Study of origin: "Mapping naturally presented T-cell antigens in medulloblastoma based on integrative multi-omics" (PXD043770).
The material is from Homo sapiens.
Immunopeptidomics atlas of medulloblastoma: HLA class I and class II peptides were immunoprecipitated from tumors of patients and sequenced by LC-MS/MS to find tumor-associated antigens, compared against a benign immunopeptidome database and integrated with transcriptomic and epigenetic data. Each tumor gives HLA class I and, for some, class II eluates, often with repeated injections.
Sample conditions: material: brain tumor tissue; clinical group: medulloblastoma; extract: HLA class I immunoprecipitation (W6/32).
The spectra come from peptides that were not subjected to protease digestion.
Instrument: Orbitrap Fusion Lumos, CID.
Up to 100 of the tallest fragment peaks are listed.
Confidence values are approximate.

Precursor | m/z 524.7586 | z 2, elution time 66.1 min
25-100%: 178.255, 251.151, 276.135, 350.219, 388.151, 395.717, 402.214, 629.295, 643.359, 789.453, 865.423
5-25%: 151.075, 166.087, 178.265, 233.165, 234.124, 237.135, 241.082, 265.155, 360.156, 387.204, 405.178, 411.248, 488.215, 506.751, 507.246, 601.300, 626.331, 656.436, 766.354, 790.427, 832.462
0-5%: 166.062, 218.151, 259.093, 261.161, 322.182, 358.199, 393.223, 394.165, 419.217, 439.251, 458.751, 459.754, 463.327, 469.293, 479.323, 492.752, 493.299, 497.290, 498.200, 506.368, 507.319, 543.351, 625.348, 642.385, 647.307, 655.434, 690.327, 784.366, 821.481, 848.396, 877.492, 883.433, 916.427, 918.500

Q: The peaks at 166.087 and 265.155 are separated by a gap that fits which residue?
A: Observed difference: 99.068. Matching residue: valine (V). Residue mass: 99.068.

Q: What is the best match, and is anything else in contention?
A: EEFQIHVF, probability 0.99

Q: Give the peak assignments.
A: y3 at 402.214 | internal FQ at 276.135 | b5-H2O at 629.295 | internal IHV at 350.219 | b3-H2O at 388.151 | b7-H2O at 865.423 | internal IH at 251.151 | y5 at 643.359 | y6^2 at 395.717 | y6-NH3^2 at 387.204 | y6 at 790.427 | b6-H2O at 766.354 | y1 at 166.087 | internal HV at 237.135 | y5-NH3 at 626.331 | internal EFQ at 405.178 | y2 at 265.155 | b2-H2O at 241.082 | b2 at 259.093 | b7 at 883.433 | y5^2 at 322.182 | b5 at 647.307 | y4-H2O at 497.290 | b6 at 784.366
Probably co-isolated: KLSTIIDM(ox)L (2+, m/z 525.30): y3 at 394.165 | y4 at 507.246 | b5 at 543.351 | b6 at 656.436 | b8 at 918.500